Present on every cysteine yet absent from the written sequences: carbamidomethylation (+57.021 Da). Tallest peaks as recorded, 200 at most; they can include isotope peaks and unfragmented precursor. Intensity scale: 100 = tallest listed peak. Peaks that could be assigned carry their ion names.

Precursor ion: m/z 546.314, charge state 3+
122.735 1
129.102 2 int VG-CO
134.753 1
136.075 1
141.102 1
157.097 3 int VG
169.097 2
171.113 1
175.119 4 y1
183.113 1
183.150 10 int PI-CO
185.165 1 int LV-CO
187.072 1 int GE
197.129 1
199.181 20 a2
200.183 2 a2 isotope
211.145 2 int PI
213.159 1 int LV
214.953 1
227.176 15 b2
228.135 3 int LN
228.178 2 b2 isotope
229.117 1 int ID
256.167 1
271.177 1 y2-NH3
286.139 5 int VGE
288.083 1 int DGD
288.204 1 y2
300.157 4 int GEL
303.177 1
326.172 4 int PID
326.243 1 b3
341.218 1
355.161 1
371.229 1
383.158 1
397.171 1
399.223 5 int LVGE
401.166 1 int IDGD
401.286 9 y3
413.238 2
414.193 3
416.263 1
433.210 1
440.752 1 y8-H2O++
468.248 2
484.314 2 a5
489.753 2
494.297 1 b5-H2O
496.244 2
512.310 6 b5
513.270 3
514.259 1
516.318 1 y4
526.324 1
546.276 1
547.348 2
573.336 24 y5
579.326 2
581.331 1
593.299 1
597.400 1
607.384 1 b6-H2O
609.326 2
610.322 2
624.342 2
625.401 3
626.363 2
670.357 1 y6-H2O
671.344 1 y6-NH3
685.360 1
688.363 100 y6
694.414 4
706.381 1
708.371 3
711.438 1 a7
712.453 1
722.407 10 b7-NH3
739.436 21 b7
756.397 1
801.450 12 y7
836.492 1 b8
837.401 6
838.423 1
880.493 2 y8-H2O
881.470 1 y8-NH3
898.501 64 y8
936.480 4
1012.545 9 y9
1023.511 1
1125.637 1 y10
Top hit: LLVGELNPIDGDLIR
Certainty: 0.99
Mods: none; Monoisotopic mass: 1635.9196 Da; Share of listed intensity explained: 84%; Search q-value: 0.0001; Protein: ATP-binding cassette sub-family F member 1 (LOC113492531, A0A7E5VC04); Residues: 735-749

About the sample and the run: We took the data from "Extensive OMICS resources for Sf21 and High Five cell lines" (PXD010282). The study covers Spodoptera frugiperda and Trichoplusia ni. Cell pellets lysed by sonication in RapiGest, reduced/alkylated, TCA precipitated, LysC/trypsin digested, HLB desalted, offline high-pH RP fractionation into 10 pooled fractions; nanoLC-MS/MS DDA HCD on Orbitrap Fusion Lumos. Recorded for this sample: strain: High Five; material: cells; extract: tryptic peptides, high pH reversed-phase prefractionated; method: MaxQuant Andromeda peak list, HCD FTMS. The peptides result from digestion with trypsin. The peak lists were processed by MaxQuant, which moves fragments of known charge to their 1+ m/z.